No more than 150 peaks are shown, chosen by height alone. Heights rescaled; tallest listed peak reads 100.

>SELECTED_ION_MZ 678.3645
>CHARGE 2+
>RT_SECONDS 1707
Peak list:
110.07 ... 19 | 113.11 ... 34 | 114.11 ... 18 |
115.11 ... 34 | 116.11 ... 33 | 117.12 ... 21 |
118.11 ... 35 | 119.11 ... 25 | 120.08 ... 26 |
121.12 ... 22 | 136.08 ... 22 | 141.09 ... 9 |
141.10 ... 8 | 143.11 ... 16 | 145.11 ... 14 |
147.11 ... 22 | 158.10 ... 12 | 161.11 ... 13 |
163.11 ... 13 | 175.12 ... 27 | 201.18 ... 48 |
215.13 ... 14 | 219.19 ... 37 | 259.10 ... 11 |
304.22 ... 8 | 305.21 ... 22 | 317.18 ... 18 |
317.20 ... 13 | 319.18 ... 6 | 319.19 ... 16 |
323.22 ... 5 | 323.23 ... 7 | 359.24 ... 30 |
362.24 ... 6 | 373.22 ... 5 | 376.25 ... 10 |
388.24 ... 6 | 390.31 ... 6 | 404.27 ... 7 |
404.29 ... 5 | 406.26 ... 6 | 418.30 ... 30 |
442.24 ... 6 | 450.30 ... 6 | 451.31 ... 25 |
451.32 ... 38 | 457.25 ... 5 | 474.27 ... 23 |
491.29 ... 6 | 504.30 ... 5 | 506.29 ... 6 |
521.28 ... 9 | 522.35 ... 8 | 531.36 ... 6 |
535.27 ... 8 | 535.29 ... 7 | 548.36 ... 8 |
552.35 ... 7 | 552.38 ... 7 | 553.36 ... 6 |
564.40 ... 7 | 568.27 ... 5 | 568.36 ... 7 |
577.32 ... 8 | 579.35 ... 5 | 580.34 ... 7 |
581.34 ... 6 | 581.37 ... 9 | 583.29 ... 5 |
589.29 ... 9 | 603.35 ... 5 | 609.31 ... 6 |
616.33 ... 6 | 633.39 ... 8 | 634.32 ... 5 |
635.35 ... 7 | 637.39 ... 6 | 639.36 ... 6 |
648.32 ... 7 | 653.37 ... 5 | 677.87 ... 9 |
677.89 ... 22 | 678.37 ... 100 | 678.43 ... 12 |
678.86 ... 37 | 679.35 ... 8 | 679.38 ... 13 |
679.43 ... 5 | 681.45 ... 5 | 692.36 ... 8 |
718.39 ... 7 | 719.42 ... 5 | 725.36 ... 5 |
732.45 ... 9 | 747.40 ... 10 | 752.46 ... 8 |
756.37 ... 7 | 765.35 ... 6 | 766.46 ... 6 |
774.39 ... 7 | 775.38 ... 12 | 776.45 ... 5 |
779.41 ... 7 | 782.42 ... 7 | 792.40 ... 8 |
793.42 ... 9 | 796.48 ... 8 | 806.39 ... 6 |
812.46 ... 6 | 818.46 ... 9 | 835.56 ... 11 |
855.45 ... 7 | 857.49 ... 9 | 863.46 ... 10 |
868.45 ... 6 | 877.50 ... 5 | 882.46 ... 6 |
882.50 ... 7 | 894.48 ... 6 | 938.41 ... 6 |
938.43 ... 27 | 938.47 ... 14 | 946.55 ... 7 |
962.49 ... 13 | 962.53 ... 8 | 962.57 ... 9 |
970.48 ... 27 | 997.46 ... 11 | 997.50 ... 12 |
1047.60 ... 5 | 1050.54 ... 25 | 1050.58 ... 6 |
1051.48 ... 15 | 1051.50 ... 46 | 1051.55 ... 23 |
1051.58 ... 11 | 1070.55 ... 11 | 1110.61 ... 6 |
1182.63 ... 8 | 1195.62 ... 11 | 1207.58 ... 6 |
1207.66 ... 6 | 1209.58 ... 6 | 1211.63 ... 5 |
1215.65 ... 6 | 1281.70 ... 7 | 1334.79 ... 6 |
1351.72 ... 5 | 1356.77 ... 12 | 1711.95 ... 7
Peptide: [+304.2054]-LYWDDLAR - near certain
Mass error: -3.2 ppm
Backbone bonds with an ion: 6 of 7
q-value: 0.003
Precursor neutral mass: 1354.714 Da
Specificity: one end was not made by the enzyme
Order not fixed by the main ion series: L6-A7
Ion assignments:
y1+: 175.12
y3+: 359.24
y4+: 474.27
y5+: 589.29
y6+: 775.38
y7+: 938.43
b1+: 418.30
b2+: 581.37
b4+: 882.46
b5+: 997.50
y4-NH3+: 457.25
a1+: 390.31
Imm-Y: 136.08
cleaved tag: 305.21
tag reporter: 113.11
tag reporter: 114.11
tag reporter: 115.11
tag reporter: 116.11
tag reporter: 117.12
tag reporter: 118.11
tag reporter: 119.11
tag reporter: 121.12

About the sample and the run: Species of origin: Arachis hypogaea. The sample: run type: fraction series; material: shell; extract: high-pH reversed-phase peptide fraction; itraq channels: mixed treatment conditions. Protease used: trypsin. Data acquired on TripleTOF 5600.